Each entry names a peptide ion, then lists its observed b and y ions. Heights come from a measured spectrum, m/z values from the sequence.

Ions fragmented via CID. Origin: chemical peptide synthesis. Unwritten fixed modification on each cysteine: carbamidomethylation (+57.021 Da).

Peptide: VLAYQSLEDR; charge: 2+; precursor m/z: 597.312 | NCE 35
1094.548; 2% [y9]
1019.504; 4% [b9]
981.464; 100% [y8]
910.427; 47% [y7]
904.477; 4% [b8]
775.435; 6% [b7]
747.363; 42% [y6]
662.351; 4% [b6]
619.305; 53% [y5]
575.319; 22% [b5]
547.777; 15% [y9 2+]
532.273; 19% [y4]
491.235; 18% [y8 2+]
455.717; 5% [y7 2+]
447.260; 9% [b4]
419.188; 31% [y3]
374.185; 2% [y6 2+]
290.146; 9% [y2]
284.197; 15% [b3]
213.160; 22% [b2]

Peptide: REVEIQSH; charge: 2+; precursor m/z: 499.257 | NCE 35
842.437; 91% [b7]
841.405; 6% [y7]
755.405; 100% [b6]
712.362; 4% [y6]
627.346; 34% [b5]
613.294; 4% [y5]
514.262; 27% [b4]
484.251; 26% [y4]
421.722; 22% [b7 2+]
421.206; 7% [y7 2+]
385.219; 5% [b3]
378.206; 1% [b6 2+]
371.167; 27% [y3]
314.177; 3% [b5 2+]
286.151; 3% [b2]
257.635; 10% [b4 2+]
243.109; 47% [y2]
242.629; 2% [y4 2+]
156.077; 36% [y1]

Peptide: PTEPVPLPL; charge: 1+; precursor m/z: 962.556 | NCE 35
831.461; 7% [b8]
764.455; 6% [y7]
734.408; 100% [b7]
635.413; 43% [y6]
621.324; 2% [b6]
538.360; 22% [y5]
524.271; 51% [b5]
439.292; 30% [y4]
425.203; 4% [b4]
328.150; 11% [b3]

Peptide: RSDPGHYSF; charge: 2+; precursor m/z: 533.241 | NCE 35
900.396; 2% [b8]
822.342; 27% [y7]
813.364; 6% [b7]
707.315; 100% [y6]
650.300; 32% [b6]
553.241; 3% [y4]
513.242; 4% [b5]
456.220; 4% [b4]
455.190; 8% [y8 2+]
450.702; 80% [b8 2+]
416.182; 6% [y3]
411.674; 1% [y7 2+]
407.186; 30% [b7 2+]
359.167; 89% [b3]
325.654; 24% [b6 2+]
305.635; 1% [y5 2+]
277.124; 4% [y4 2+]
253.118; 5% [y2]
244.140; 2% [b2]
166.086; 4% [y1]

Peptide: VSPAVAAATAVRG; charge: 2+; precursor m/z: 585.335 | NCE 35
983.563; 6% [y11]
938.531; 9% [b11]
839.462; 6% [b10]
815.473; 6% [y9]
768.425; 7% [b9]
716.405; 25% [y8]
667.377; 14% [b8]
645.368; 17% [y7]
596.340; 8% [b7]
574.331; 14% [y6]
547.819; 78% [b12 2+]
535.801; 3% [y12 2+]
525.303; 13% [b6]
503.294; 18% [y5]
492.285; 100% [y11 2+]
454.266; 24% [b5]
402.246; 15% [y4]
355.198; 4% [b4]
331.209; 11% [y3]
232.140; 7% [y2]
187.108; 1% [b2]

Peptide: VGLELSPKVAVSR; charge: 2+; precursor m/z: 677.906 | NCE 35
1198.715; 2% [y11]
1180.694; 3% [b12]
1093.662; 3% [b11]
1085.631; 10% [y10]
994.593; 5% [b10]
956.589; 45% [y9]
923.556; 7% [b9]
843.505; 85% [y8]
824.488; 1% [b8]
756.473; 100% [y7]
696.393; 2% [b7]
659.420; 29% [y6]
628.372; 34% [y12 2+]
599.861; 30% [y11 2+]
590.850; 3% [b12 2+]
547.334; 5% [b11 2+]
543.319; 13% [y10 2+]
531.325; 13% [y5]
512.308; 8% [b5]
497.800; 3% [b10 2+]
478.798; 5% [y9 2+]
432.257; 16% [y4]
422.256; 7% [y8 2+]
412.747; 1% [b8 2+]
399.224; 12% [b4]
378.740; 3% [y7 2+]
361.219; 3% [y3]
330.214; 2% [y6 2+]
270.181; 7% [b3]
262.151; 4% [y2]

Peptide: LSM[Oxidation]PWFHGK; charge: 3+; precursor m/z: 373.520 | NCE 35
771.394; 11% [y6]
674.341; 2% [y5]
631.291; 1% [b5]
503.234; 100% [y8 2+]
488.262; 7% [y4]
486.723; 1% [b8 2+]
459.718; 48% [y7 2+]
386.200; 29% [y6 2+]
348.159; 1% [b3]
341.193; 4% [y3]
244.634; 2% [y4 2+]
204.134; 2% [y2]
201.123; 12% [b2]
147.113; 3% [y1]

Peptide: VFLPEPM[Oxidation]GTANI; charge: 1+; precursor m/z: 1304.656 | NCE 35
1205.587; 2% [y11]
1173.561; 11% [b11]
1059.518; 13% [b10]
1058.519; 38% [y10]
988.481; 8% [b9]
945.435; 100% [y9]
887.433; 2% [b8]
830.412; 3% [b7]
719.339; 70% [y7]

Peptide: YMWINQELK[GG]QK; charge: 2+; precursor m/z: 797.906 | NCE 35
1448.699; 7% [b10]
1320.641; 11% [b9]
1300.701; 12% [y9]
1114.621; 32% [y8]
1078.503; 8% [b8]
1001.537; 80% [y7]
965.419; 7% [b7]
887.495; 17% [y6]
836.376; 5% [b6]
759.436; 23% [y5]
724.853; 2% [b10 2+]
716.374; 9% [y10 2+]
708.317; 7% [b5]
650.854; 100% [y9 2+]
630.393; 22% [y4]
594.274; 14% [b4]
557.814; 3% [y8 2+]
517.309; 28% [y3]
501.272; 4% [y7 2+]
481.190; 32% [b3]
295.111; 6% [b2]
275.171; 4% [y2]